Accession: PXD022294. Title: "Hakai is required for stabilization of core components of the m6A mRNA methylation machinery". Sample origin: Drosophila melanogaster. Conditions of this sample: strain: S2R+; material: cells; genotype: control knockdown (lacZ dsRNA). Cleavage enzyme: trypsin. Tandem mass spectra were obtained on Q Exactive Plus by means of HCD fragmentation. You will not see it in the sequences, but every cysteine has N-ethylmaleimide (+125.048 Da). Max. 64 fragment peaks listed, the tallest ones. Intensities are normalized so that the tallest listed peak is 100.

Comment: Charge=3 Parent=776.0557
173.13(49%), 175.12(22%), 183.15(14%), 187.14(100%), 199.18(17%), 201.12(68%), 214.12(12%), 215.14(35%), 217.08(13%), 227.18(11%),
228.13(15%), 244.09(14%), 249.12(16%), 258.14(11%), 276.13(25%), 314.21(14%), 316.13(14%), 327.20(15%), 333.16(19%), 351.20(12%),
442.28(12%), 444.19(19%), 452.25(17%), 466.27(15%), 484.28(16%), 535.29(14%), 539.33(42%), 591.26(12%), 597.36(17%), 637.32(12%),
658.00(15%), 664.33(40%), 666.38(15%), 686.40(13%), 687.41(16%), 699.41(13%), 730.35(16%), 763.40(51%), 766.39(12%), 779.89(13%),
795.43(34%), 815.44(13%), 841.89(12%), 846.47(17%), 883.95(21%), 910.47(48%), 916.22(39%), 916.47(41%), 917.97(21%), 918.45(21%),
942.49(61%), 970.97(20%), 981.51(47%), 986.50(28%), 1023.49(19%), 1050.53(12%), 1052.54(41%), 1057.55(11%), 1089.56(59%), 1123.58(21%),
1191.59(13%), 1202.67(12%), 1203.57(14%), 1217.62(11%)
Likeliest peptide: SLISTITDENEAAAFVEM[Oxidation]LQK, strong, 90%
Calculated mass: 2325.1410 Da
Mass error: +1.8 ppm
Species: Drosophila melanogaster
Measured neutral mass: 2325.145 Da
Assigned peaks:
201.12	b2+
763.40	y6+
173.13	a2+
910.47	y7+
981.51	y8+
1052.54	y9+
664.33	y5+
1123.58	y10+
846.47	y7-CH4SO+
597.36	b6-H2O+
484.28	b5-H2O+
535.29	y4+
314.21	b3+
1203.57	b11+
699.41	y6-CH4SO+
214.12	int AAA
258.14	y2-NH3+